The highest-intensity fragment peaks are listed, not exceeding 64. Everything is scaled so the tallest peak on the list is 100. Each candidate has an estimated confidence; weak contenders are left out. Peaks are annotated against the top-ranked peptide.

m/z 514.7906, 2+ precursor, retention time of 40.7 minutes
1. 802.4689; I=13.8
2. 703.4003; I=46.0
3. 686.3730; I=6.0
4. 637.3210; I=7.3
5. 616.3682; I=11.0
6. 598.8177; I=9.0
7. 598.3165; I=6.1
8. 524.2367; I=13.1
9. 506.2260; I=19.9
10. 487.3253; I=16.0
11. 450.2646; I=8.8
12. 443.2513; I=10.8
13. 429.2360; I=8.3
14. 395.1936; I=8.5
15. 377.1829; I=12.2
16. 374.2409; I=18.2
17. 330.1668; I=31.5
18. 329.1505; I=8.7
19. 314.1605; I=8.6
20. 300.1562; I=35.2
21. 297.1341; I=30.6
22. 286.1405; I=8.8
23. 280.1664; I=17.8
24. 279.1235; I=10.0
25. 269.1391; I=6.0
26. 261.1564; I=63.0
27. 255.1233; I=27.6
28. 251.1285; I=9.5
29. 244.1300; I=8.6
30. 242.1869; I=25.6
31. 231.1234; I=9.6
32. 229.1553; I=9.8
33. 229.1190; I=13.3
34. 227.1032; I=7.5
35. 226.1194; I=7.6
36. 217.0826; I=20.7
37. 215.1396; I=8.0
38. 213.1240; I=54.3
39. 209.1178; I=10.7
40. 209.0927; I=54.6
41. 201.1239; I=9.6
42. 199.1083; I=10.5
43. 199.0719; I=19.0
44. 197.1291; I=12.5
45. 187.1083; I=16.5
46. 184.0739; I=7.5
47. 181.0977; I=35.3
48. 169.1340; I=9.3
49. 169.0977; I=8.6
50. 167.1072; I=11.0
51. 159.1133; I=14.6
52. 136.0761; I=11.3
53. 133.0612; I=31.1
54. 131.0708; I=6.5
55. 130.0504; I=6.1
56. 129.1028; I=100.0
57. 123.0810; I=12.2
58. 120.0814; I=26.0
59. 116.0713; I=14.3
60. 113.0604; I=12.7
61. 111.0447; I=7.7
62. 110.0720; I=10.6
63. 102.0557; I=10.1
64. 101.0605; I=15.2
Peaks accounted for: 133.0612 y1 +N, 261.1564 y2 +K, 374.2409 y3 +L, 487.3253 y4 +L, 616.3682 y5 +E, 703.4003 y6 +S, 802.4689 y7 +V, 450.2646 y8^2+ +P, 227.1032 b2 +EP, 244.1300 y2-NH3, 686.3730 y6-NH3, 209.0927 b2-H2O, 395.1936 b4-H2O, 524.2367 b5-H2O, 637.3210 b6-H2O, 102.0557 a1, 199.1083 a2, 330.1668 SEL internal, 429.2360 VSEL internal, 443.2513 SELL internal
Putative peptide: EPVSELLKN
Confidence: almost certain
Modified residues: none
Elemental formula: C45H77N11O16
Mass error: +11.3 ppm
Bonds covered: 8 of 8
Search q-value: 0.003
Protein match: Cathepsin D (Ctsd, P18242)
Precursor neutral mass: 1027.567 Da
Order not shown by the fragments: none

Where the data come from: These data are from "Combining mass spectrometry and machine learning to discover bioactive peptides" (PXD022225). Species: Mus musculus. Conditions of this sample: material: brain; strain: C57BL/KS; genotype: Lepr db/+; health: lean control; time: age 15 weeks. Digestion protocol: none (no protease). Fragmentation used: HCD.